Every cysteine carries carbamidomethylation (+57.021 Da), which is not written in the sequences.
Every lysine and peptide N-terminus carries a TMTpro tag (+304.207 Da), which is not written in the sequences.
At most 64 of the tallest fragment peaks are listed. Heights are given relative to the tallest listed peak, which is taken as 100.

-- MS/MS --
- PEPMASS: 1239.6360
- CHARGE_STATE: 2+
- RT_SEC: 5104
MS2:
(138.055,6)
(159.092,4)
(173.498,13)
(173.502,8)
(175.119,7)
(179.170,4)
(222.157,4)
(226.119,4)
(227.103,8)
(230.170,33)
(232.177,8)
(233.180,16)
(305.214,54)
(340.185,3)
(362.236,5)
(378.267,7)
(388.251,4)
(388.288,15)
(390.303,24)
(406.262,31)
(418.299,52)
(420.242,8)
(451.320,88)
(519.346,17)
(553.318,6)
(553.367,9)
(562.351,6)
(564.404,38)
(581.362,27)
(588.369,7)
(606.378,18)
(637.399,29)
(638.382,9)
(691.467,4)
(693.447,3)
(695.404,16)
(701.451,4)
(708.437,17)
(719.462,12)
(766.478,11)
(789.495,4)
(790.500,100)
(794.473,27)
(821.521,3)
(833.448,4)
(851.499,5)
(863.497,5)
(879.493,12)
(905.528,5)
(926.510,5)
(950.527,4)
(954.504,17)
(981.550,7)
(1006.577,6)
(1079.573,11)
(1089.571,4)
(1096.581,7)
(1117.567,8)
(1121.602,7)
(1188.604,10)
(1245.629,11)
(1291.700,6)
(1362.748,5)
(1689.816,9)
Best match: TISLCAESTDDCLAWK
Confidence: fairly confident
PTMs: only the fixed ones
Monoisotopic mass: 2477.2427 Da
Mass error: +5.9 ppm
Bonds covered: 13 of 15
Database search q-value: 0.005
Order not fixed by the main ion series: S8-D10
Labelled peaks: 159.092 = immonium W, 305.214 = intact tag, 378.267 = a1, 406.262 = b1, 451.320 = y1, 519.346 = b2, 588.369 = b3-H2O, 606.378 = b3, 637.399 = y2, 691.467 = a4, 701.451 = b4-H2O, 708.437 = y3, 719.462 = b4, 821.521 = y4, 851.499 = a5, 879.493 = b5, 950.527 = b6, 981.550 = y5, 1079.573 = b7, 1096.581 = y6
Another precursor seems to contribute: LYGGVCYAGIDTDPELK [z=2] - 564.404 = y2, 581.362 = b2, 638.382 = b3, 693.447 = y3, 695.404 = b4, 790.500 = y4, 794.473 = b5, 905.528 = y5, 954.504 = b6, 1006.577 = y6, 1117.567 = b7, 1121.602 = y7, 1188.604 = b8, 1245.629 = b9, 1291.700 = y9, 1362.748 = y10, 1689.816 = b13

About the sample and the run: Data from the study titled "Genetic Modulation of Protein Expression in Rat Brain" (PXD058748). Taxonomy: Rattus norvegicus. The sample: material: whole brain. Digestion: trypsin. Precursors were fragmented using HCD; instrument: Orbitrap Fusion.